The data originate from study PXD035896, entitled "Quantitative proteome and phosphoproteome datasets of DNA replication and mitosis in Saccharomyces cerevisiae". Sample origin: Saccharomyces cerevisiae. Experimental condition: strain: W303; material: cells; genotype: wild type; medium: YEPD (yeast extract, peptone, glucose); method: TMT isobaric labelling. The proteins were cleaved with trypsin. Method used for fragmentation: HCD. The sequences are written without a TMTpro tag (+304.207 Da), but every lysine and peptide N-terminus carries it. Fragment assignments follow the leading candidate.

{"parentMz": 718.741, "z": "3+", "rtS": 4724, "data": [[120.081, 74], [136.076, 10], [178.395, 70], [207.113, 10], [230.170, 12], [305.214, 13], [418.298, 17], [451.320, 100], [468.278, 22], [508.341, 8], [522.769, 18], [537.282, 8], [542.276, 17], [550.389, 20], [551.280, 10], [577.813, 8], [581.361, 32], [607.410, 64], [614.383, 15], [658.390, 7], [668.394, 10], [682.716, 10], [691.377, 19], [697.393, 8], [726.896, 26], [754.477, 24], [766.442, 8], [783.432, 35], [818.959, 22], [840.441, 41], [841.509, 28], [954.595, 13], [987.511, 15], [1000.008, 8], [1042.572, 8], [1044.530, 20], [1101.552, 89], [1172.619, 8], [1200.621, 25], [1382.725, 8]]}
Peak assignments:
451.320,y1 +K
550.389,y2 +V
607.410,y3 +G
754.477,y4 +F
841.509,y5 +S
954.595,y6 +L
468.278,b1 +Y
581.361,b2 +L
668.394,b3 +S
840.441,b5 +N(deam)G
987.511,b6 +F
1044.530,b7 +G
1101.552,b8 +G
1200.621,b9 +V
1382.725,b11-H2O
1172.619,a9
120.081,imm F
136.076,imm Y
305.214,cleaved tag
Peptide matches: {"YLSN(deam)GFGGVLSFGVK": "99%"}
Formula: C89[13C]14H158N18[15N]4O27
Cleavages seen: 13 of 14
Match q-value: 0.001
Protein's organism: Saccharomyces cerevisiae
Observed mass: 2153.201 Da
Residues the ladder does not order: N4-G5